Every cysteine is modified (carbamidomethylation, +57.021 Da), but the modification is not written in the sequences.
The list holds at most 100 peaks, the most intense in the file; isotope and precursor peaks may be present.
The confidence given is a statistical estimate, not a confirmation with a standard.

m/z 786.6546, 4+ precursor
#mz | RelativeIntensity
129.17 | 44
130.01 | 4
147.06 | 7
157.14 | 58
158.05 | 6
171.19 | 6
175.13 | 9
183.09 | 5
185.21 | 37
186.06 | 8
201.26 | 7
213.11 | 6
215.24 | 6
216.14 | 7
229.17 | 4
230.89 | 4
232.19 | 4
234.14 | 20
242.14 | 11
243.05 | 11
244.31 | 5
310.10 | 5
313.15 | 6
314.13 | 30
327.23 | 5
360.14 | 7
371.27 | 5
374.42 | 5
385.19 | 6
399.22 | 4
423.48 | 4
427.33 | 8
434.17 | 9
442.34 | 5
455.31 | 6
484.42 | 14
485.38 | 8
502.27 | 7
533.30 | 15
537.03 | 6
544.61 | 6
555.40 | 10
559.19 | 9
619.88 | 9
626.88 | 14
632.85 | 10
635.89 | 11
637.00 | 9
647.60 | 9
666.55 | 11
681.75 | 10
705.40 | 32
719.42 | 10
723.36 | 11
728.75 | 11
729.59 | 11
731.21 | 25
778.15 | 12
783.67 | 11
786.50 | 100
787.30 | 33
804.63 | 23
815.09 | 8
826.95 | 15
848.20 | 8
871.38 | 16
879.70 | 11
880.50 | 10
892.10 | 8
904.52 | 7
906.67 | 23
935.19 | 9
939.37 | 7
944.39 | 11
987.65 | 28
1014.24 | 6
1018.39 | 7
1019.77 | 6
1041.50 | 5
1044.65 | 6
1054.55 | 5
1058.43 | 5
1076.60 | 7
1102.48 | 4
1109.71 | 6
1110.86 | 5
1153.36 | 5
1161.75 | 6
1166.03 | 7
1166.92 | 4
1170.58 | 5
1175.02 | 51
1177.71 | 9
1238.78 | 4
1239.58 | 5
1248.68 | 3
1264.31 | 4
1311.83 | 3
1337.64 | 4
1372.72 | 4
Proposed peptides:
1) AIELAGLKPTDIDHVNAHATGTNVGDVAESK - 0.99
Monoisotopic mass: 3142.5895 Da
Explained intensity: 39%
Organism: Mycolicibacterium smegmatis
Residues the ladder does not order: A1-I2, A5-L7, P9-D11, I12-D13, H14-A19, G21-N23, G25-D26, A28-E29
Annotation: a2 at 157.14, y23²⁺ at 1175.02, y1-H2O at 129.17, b2 at 185.21, y7 at 705.40, b3 at 314.13, y29³⁺ at 987.65, y27³⁺ at 906.67, y8 at 804.63, y2 at 234.14, y5 at 533.30, b6 or b11²⁺ at 555.40, y4 at 434.17, y12 at 1177.71, b4 at 427.33, y11 at 1076.60, y2-H2O at 216.14, y1 at 147.06, b11 at 1109.71, b23-H2O²⁺ at 1161.75, b11 iso1 at 1110.86, b23²⁺ at 1170.58, b13 at 1337.64, y24²⁺ at 1238.78

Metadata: Species of origin: Mycolicibacterium smegmatis. The digesting enzyme was trypsin. Note that the instrument was Orbitrap Fusion. Fragments were measured at unit resolution, so match them within 0.5 m/z.